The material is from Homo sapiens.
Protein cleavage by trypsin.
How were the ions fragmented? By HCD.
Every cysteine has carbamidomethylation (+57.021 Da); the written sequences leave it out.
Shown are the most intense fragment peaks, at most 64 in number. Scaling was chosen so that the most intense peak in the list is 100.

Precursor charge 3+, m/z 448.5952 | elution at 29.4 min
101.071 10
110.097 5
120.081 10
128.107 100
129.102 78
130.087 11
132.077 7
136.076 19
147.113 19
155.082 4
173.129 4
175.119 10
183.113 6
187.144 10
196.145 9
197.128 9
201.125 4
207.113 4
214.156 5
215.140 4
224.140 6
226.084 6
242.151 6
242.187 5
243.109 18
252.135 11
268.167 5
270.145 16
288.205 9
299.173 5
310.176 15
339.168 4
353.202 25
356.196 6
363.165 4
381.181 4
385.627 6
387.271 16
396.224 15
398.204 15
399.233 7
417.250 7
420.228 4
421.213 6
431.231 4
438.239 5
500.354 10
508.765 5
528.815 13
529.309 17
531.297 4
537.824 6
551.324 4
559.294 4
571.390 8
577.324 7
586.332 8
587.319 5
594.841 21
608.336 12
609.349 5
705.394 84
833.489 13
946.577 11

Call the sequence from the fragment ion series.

Precursor (3+) at m/z 448.5952: neutral mass 1342.764 Da.

y series, C-terminal residue first, counted from water plus a proton (19.018):
y1 147.113: +128.095 = K
y2 310.176: +163.063 = Y
y3 438.239: +128.063 = Q
y4 551.324: +113.085 = L/I
y5 608.336: +57.012 = G
y6 705.394: +97.058 = P
y7 833.489: +128.095 = K
y8 946.577: +113.088 = L/I
Going from the last y ion to the whole peptide (MH+): 397.19 = a gap that this step does not resolve

Stepping through the b ions from the N-terminus, beginning from a proton (1.007):
b 270.145: +269.138 = a gap that this step does not resolve
b 398.204: +128.059 = Q

Partial sequence: [269.138 Da]QLKPGLQYK. Leu and Ile weigh the same, so both are written L.

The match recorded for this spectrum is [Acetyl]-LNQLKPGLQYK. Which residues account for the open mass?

269.138: [Acetyl]-LN, 269.138 by calculation
The whole peptide comes to 1342.761 Da, against 1342.764 measured.

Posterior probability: 0.99
Labelled peaks:
ion	m/z
immonium Q	101.071
a1	128.107
y1-H2O	129.102
y1-NH3	130.087
immonium Y	136.076
y1	147.113
int PG	155.082
a2	242.151
int LK	242.187
int NQ	243.109
b2-H2O	252.135
int PGL	268.167
b2	270.145
int GLQ	299.173
y2	310.176
y6++	353.202
int NQL	356.196
b3-NH3	381.181
int PGLQ	396.224
b3	398.204
y7++	417.250
y3-H2O	420.228
y3-NH3	421.213
y3	438.239
y9-NH3++	529.309
y9++	537.824
y4	551.324
y10-NH3++	586.332
y10++	594.841
y5	608.336
y6	705.394
y7	833.489
y8	946.577